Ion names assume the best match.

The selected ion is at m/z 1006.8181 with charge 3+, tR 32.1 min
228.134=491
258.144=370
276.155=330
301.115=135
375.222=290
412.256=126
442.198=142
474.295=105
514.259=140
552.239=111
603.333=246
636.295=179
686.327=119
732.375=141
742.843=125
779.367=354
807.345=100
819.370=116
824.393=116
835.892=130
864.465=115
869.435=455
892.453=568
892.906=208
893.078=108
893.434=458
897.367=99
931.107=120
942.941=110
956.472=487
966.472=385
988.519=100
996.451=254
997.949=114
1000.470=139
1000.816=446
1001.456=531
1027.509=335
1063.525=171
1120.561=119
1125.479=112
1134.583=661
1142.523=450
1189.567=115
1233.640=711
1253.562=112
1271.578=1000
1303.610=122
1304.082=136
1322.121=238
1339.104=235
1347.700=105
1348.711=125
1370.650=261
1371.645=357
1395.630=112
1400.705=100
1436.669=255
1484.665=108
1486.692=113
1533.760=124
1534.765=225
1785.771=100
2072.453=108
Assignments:
| m/z | ion |
|---|---|
| 276.155 | y2 |
| 375.222 | y3 |
| 474.295 | y4 |
| 603.333 | y5 |
| 732.375 | y6 |
| 869.435 | y7 |
| 956.472 | y8 |
| 1027.509 | y9 |
| 514.259 | y9^2 |
| 1142.523 | y10 |
| 1271.578 | y11 |
| 636.295 | y11^2 |
| 1370.650 | y12 |
| 1484.665 | y13 |
| 742.843 | y13^2 |
| 835.892 | y15^2 |
| 892.906 | y16^2 |
| 1303.610 | y23^2 |
| 1339.104 | y24^2 |
| 1395.630 | y25^2 |
| 228.134 | b3 |
| 412.256 | b5 |
| 779.367 | b8 |
| 892.453 | b9 |
| 1134.583 | b11 |
| 1233.640 | b12 |
| 1347.700 | b13 |
| 1533.760 | b15 |
| 824.393 | b16^2 |
| 1322.121 | b25^2 |
| 1371.645 | b26^2 |
| 258.144 | y2-H2O |
| 1253.562 | y11-H2O |
| 997.949 | y18-H2O^2 |
| 1436.669 | y26-NH3^2 |
| 1000.470 | p-H2O^3 |
| 1000.816 | p-NH3^3 |
| 301.115 | NGE internal |
| 1348.711 | b13 isotope |
| 1534.765 | b15 isotope |
Proposed sequence: AGVLADDHLIEVNGENVEDASHEEVVEK at M+1
Posterior probability: 0.90
Mods: none
Chemical formula: C127H201N35O50
Calculated monoisotopic mass: 3016.4262 Da
Backbone bonds with an ion: 20 of 27
Order not shown by the fragments: A1-V3, D6-H8, I10-E11, G14-E15, E27-K28

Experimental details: Sample: Homo sapiens. Sample conditions: run type: fraction series; strain: Hep3B; material: cells; health: hepatocellular carcinoma; method: Q Exactive, data-dependent LC-MS/MS; fraction: fraction 18. Peptide fragmentation: HCD.